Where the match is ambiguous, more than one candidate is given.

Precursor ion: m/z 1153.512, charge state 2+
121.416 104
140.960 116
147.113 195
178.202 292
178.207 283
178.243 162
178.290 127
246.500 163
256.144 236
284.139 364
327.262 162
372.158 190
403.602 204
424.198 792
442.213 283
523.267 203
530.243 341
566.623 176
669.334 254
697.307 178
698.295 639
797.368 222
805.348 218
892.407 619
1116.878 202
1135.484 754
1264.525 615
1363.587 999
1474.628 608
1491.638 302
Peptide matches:
1. (pyro)-QYPWGTVQVENESHC(cam)DFVK | 0.90
Modified residues: cyclisation to pyroglutamate on the N-terminus and carbamidomethylation on C15; Elemental formula: C103H144N26O33S; Monoisotopic mass: 2305.0110 Da; Share of listed intensity explained: 60%; Neutral mass: 2305.009 Da; Residues the ladder does not order: Q1-P3, W4-V7, N11-E12, S13-V18
Fragment annotation: {"147.11": "y1 +K", "892.41": "y7", "1135.48": "y9 +NE", "1264.53": "y10 +E", "1363.59": "y11 +V", "1491.64": "y12 +Q", "372.16": "b3 +(pyro)-QYP", "1474.63": "y12-NH3", "698.30": "b6-H2O", "797.37": "b7-H2O", "256.14": "int(PW-CO)", "284.14": "int(PW)", "669.33": "int(PWGTVQ)"}

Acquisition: The study covers Spodoptera frugiperda and Trichoplusia ni. Recorded for this sample: strain: High Five; material: cells; extract: tryptic peptides, high pH reversed-phase prefractionated; method: MaxQuant Andromeda peak list, HCD FTMS. Enzyme used for proteolysis: trypsin. Note that fragments of known charge are reported as if singly charged.